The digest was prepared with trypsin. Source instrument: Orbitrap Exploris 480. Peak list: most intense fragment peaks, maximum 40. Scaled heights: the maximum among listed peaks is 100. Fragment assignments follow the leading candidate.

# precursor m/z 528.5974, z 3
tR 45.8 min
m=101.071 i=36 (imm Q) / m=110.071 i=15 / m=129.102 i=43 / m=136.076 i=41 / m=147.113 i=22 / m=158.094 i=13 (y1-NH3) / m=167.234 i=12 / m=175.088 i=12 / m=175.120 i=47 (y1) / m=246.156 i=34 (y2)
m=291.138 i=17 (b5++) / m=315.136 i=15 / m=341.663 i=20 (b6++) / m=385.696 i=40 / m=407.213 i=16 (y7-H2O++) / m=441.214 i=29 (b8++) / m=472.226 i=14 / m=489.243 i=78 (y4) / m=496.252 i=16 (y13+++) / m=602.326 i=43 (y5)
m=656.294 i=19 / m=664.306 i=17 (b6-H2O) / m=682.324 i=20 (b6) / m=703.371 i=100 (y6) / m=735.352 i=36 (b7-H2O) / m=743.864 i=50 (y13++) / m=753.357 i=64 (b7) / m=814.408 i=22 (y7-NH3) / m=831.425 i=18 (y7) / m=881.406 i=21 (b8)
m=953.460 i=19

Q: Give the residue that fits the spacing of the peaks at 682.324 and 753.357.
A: Gap: 71.033 | Match: alanine (A) | Residue mass: 71.037

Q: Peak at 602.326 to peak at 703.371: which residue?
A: The residue matching the gap of 101.045 is threonine (T), residue mass 101.048.

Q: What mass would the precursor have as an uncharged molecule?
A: Applying (m/z − 1.00728) × 3 yields 1582.770 Da.

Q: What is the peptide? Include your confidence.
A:
1) PPRDDTAQTINEAR [very strong]